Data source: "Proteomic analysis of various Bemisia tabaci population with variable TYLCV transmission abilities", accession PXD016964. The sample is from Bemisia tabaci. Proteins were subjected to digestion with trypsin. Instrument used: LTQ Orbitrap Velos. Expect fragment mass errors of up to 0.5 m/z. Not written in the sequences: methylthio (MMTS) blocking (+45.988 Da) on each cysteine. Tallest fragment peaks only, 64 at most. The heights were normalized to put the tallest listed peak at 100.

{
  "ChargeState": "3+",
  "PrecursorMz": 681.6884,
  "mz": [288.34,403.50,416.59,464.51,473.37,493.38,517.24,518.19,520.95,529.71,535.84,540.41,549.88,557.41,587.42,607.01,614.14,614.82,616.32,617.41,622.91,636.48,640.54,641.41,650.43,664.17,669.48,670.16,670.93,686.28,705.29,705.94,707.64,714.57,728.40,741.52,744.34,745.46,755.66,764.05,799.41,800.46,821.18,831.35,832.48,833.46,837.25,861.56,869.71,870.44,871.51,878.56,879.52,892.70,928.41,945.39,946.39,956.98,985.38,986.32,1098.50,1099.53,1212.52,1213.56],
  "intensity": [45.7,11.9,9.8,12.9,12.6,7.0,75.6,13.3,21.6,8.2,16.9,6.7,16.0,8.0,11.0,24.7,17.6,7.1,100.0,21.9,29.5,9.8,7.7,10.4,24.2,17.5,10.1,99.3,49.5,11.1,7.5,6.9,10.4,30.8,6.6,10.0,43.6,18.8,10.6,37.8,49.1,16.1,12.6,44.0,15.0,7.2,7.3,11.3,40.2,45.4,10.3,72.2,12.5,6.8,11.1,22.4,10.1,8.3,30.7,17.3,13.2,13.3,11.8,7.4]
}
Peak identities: 288.34: y(2)+; 473.37: y(8)++; 493.38: b(8)++; 517.24: y(4)+; 518.19: y(4)+ 13C; 529.71: y(9)++; 549.88: b(9)++; 557.41: b(4)+; 587.42: y(10)++; 607.01: b(10)++; 616.32: y(5)+; 617.41: y(5)+ 13C; 622.91: y(11)++; 641.41: b(11)-H2O++; 650.43: b(11)++; 686.28: b(5)+; 705.29: b(12)-H2O++; 714.57: b(12)++; 744.34: y(6)+; 745.46: y(6)+ 13C; 764.05: b(13)++; 799.41: b(6)+; 800.46: b(6)+ 13C; 821.18: b(14)++; 831.35: y(7)+; 832.48: y(7)+ 13C; 837.25: y(14)++; 870.44: b(7)+; 871.51: b(7)+ 13C; 878.56: b(15)++; 928.41: y(8)-NH3+; 945.39: y(8)+; 946.39: y(8)+ 13C; 985.38: b(8)+; 986.32: b(8)+ 13C; 1098.50: b(9)+; 1212.52: b(10)+; 1213.56: b(10)+ 13C
Proposed peptide: LKEWEIADLNSQVNDLR (0.99)
Modified residues: none
Calculated monoisotopic mass: 2042.0433 Da
Matched intensity: 68%
Measured neutral mass: 2042.043 Da